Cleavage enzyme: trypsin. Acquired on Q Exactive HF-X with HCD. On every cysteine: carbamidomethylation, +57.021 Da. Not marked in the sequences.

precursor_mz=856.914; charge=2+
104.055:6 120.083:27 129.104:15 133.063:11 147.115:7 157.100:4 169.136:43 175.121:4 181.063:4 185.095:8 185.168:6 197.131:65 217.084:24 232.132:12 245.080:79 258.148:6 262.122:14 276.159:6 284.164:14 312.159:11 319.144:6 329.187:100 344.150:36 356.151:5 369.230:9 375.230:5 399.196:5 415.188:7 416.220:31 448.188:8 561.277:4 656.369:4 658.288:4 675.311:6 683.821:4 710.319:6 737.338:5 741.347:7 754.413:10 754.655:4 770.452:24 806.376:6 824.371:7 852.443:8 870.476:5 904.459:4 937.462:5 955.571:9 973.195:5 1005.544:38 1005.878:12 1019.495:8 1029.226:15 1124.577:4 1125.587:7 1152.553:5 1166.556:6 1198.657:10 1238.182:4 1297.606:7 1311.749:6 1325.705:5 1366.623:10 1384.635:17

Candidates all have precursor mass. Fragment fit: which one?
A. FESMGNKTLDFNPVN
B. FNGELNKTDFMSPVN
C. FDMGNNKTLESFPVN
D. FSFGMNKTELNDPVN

Option B: FNGELNKTDFMSPVN. Matched b and y ions per candidate: 5 for A, 16 for B, 5 for C and 5 for D.

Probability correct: 0.99
Fragment ions: imm. M at 104.055; imm. F at 120.083; y(1) at 133.063; y(2) at 232.132; b(2) at 262.122; int(SPV) at 284.164; y(3)-NH3 at 312.159; b(3) at 319.144; y(3) at 329.187; y(4)-NH3 at 399.196; y(4) at 416.220; b(4) at 448.188; b(5) at 561.277; b(6)-NH3 at 658.288; b(6) at 675.311; b(12)-H2O++ at 683.821; b(13)++ at 741.347; b(8) at 904.459; b(9) at 1019.495; y(10) at 1152.553; b(10) at 1166.556; b(11) at 1297.606; b(12)-H2O at 1366.623; b(12) at 1384.635